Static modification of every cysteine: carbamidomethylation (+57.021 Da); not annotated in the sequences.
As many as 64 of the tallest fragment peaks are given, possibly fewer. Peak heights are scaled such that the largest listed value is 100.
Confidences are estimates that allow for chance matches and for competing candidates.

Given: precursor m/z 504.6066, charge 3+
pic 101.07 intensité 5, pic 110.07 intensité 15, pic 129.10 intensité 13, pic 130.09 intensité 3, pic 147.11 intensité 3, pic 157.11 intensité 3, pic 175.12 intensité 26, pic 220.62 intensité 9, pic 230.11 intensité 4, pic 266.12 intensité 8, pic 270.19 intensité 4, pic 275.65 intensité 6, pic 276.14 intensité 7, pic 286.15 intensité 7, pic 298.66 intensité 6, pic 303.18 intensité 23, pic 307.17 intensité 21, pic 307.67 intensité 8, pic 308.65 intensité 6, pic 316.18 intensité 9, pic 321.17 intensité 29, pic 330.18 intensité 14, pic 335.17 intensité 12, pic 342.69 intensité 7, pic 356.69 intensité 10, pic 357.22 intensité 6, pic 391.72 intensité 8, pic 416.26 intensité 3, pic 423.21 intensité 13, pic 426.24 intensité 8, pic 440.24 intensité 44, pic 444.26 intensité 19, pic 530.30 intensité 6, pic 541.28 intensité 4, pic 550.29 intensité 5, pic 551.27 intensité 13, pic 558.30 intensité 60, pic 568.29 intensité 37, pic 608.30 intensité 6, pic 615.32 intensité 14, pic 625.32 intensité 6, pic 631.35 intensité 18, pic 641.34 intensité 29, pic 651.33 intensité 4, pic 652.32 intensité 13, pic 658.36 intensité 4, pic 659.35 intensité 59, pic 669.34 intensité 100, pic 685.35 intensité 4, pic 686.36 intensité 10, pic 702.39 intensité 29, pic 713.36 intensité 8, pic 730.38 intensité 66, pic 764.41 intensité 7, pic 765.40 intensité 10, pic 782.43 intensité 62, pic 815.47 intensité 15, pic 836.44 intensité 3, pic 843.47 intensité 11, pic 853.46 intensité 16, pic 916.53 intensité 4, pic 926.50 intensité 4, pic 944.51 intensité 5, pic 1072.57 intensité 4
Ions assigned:
* 175.12 = y1
* 303.18 = y2
* 440.24 = y3
* 220.62 = y3++
* 568.29 = y4
* 669.34 = y5
* 335.17 = y5++
* 782.43 = y6
* 391.72 = y6++
* 853.46 = y7
* 270.19 = b2
* 357.22 = b3
* 444.26 = b4
* 558.30 = b5
* 659.35 = b6
* 330.18 = b6++
* 730.38 = b7
* 843.47 = b8
* 944.51 = b9
* 1072.57 = b10
* 157.11 = y1-H2O
* 286.15 = y2-NH3
* 423.21 = y3-NH3
* 550.29 = y4-H2O
* 551.27 = y4-NH3
* 276.14 = y4-NH3++
* 651.33 = y5-H2O
* 652.32 = y5-NH3
* 764.41 = y6-H2O
* 765.40 = y6-NH3
* 836.44 = y7-NH3
* 426.24 = b4-H2O
* 541.28 = b5-NH3
* 641.34 = b6-H2O
* 321.17 = b6-H2O++
* 713.36 = b7-NH3
* 356.69 = b7-H2O++
* 926.50 = b9-H2O
* 416.26 = a4
* 530.30 = a5
* 631.35 = a6
* 702.39 = a7
* 815.47 = a8
* 230.11 = internal TQ
* 266.12 = internal QH
* 101.07 = imm(Q)
* 110.07 = imm(H)
Ranked matches:
1) RLSSNTALTQHQR: 99%
Precursor mass error: +1.0 ppm
Intensity explained: 87%
Cleavages seen: 11 of 12
Order not shown by the fragments: R1-L2

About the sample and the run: Experimental condition: run type: standard. Fragment ions were generated by HCD. Material: synthetic peptides.